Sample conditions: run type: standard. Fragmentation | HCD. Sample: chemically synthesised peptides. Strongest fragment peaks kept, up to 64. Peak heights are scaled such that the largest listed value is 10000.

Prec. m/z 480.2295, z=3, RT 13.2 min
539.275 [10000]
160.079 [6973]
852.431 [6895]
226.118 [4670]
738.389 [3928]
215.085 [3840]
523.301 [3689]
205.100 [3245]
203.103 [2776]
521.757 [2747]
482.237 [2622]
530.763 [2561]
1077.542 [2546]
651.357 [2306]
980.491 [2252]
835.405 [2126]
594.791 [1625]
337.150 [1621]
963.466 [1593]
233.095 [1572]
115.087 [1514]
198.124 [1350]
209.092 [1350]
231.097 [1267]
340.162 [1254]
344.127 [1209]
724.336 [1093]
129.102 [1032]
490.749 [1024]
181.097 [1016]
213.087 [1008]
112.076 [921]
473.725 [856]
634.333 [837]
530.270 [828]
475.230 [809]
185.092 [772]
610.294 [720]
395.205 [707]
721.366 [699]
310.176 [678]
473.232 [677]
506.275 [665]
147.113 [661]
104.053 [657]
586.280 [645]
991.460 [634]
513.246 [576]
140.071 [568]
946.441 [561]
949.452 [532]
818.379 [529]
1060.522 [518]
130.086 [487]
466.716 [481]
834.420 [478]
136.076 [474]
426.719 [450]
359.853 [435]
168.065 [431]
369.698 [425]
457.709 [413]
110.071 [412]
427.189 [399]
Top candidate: MTEPQNSQGRYK, probability 0.99
Chemical formula: C59H95N19O21S
Precursor mass error: -0.3 ppm
Share of listed intensity explained: 73%
Fragment annotation: 104.053 imm M; 129.102 y1-18; 130.086 y1-17; 136.076 imm Y; 147.113 y1; 198.124 PQ-28 internal; 203.103 TE-28 internal; 205.100 a2; 213.087 TE-18 internal; 215.085 b2-18; 226.118 PQ internal; 231.097 TE internal; 233.095 b2; 310.176 y2; 340.162 PQN internal; 344.127 b3-18; 359.853 y9^3+; 369.698 y6^2+; 426.719 y7^2+; 482.237 y8-17^2+; 490.749 y8^2+; 506.275 y4-17; 523.301 y4; 530.270 y9-18^2+; 530.763 y9-17^2+; 539.275 y9^2+; 594.791 y10-18^2+; 634.333 y5-17; 651.357 y5; 721.366 y6-17; 738.389 y6; 834.420 y7-18; 835.405 y7-17; 852.431 y7; 963.466 y8-17; 980.491 y8; 1060.522 y9-17; 1077.542 y9